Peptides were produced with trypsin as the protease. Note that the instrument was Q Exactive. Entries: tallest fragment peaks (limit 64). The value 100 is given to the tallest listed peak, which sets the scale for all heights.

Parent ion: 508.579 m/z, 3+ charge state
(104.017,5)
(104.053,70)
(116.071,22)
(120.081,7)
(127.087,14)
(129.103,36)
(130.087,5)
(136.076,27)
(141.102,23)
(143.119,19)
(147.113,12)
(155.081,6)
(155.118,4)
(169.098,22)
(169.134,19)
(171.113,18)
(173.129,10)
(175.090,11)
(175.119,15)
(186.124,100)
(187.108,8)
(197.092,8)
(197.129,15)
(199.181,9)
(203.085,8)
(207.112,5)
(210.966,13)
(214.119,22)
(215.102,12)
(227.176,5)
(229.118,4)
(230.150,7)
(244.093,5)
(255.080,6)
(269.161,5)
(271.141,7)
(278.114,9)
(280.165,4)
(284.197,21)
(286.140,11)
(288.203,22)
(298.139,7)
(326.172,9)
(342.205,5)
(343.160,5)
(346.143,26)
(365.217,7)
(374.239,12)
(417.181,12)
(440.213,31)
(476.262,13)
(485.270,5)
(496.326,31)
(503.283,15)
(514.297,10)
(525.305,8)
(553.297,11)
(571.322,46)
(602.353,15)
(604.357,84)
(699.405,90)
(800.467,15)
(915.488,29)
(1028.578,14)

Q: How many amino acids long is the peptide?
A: Number of residues: 13.

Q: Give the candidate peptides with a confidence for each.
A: MAE[Methyl]AYNMPVENIK [0.90]

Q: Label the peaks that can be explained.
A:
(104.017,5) none
(104.053,70) immonium M
(116.071,22) none
(120.081,7) none
(127.087,14) none
(129.103,36) y1-H2O
(130.087,5) y1-NH3
(136.076,27) immonium Y
(141.102,23) none
(143.119,19) none
(147.113,12) y1
(155.081,6) none
(155.118,4) none
(169.098,22) none
(169.134,19) none
(171.113,18) none
(173.129,10) none
(175.090,11) a2
(175.119,15) none
(186.124,100) none
(187.108,8) none
(197.092,8) none
(197.129,15) none
(199.181,9) none
(203.085,8) b2
(207.112,5) none
(210.966,13) none
(214.119,22) none
(215.102,12) none
(227.176,5) none
(229.118,4) none
(230.150,7) none
(244.093,5) none
(255.080,6) none
(269.161,5) none
(271.141,7) none
(278.114,9) none
(280.165,4) none
(284.197,21) none
(286.140,11) int(AE[Methyl]A)
(288.203,22) none
(298.139,7) none
(326.172,9) int(PVE)
(342.205,5) none
(343.160,5) int(VEN)
(346.143,26) b3
(365.217,7) none
(374.239,12) y3
(417.181,12) b4
(440.213,31) int(PVEN)
(476.262,13) none
(485.270,5) y4-H2O
(496.326,31) none
(503.283,15) y4
(514.297,10) none
(525.305,8) none
(553.297,11) int(PVENI)
(571.322,46) none
(602.353,15) y5
(604.357,84) none
(699.405,90) y6
(800.467,15) none
(915.488,29) none
(1028.578,14) none

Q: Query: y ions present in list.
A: y1, y3, y4, y5 and y6.

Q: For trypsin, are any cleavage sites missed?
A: None.

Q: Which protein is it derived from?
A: Trigger factor (tig, P80698), residues 386 to 398.

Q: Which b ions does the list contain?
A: b2, b3 and b4.